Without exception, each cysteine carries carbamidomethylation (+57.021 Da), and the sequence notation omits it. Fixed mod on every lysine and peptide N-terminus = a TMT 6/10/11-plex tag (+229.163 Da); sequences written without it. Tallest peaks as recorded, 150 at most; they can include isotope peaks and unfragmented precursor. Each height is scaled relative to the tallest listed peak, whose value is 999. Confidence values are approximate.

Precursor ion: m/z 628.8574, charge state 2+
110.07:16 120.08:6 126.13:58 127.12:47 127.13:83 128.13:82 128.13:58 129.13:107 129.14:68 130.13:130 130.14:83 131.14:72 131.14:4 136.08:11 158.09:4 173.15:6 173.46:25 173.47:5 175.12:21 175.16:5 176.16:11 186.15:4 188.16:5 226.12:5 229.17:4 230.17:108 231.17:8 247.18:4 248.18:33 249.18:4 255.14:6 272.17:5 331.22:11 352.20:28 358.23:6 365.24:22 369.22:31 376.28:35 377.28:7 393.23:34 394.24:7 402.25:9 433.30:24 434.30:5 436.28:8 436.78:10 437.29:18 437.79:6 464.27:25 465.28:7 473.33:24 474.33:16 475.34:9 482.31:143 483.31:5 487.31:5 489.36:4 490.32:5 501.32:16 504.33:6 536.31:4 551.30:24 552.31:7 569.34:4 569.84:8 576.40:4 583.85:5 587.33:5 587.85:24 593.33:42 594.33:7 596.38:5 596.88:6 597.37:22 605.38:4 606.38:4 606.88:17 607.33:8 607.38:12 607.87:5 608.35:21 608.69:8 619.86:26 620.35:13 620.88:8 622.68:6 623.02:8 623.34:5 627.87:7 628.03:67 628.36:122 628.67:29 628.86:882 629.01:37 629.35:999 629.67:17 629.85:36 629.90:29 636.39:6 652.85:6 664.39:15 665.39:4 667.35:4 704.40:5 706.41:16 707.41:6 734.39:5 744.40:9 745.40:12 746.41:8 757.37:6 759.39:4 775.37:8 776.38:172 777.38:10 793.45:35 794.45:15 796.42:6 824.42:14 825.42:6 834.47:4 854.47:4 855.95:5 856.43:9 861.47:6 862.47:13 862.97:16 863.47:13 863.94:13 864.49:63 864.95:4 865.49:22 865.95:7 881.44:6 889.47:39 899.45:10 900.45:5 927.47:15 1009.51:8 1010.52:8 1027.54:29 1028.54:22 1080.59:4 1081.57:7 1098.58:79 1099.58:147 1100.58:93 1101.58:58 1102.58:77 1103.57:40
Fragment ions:
mz,ion
126.13,reporter
127.12,reporter
127.13,reporter
128.13,reporter
128.13,reporter
129.13,reporter
129.14,reporter
130.13,reporter
130.14,reporter
131.14,reporter
131.14,reporter
136.08,imm(Y)
230.17,intact tag
231.17,intact tag 13C
365.24,a1
376.28,y1
377.28,y1 13C
393.23,b1
394.24,b1 13C
433.30,y2
434.30,y2 13C
436.28,a2
464.27,b2
465.28,b2 13C
551.30,b3
552.31,b3 13C
593.33,y3
594.33,y3 13C
628.86,precursor^2+
636.39,a4
664.39,b4
665.39,b4 13C
706.41,y4
707.41,y4 13C
793.45,y5
794.45,y5 13C
796.42,a5
824.42,b5
825.42,b5 13C
864.49,y6
865.49,y6 13C
881.44,b6
What it could be:
1. YASLCGK (confident, 99%)
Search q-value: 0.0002 | Protein match: Serine/threonine-protein kinase mTOR (MTOR, P42345) | Stretches of unproven order: none
Likely also present: TAVCDIPPR/2 at m/z 629.34, with y1 175.12, y2 272.17, y3 369.22, b2 402.25, y4 482.31, b3 501.32, y6 757.37, b5 776.38, b6 889.47, y8 927.47

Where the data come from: Sample organism: Homo sapiens. Experimental condition: material: sperm from semen; clinical group: normal. Proteins were proteolysed with trypsin. Fragmentation: HCD; instrument: Orbitrap Fusion.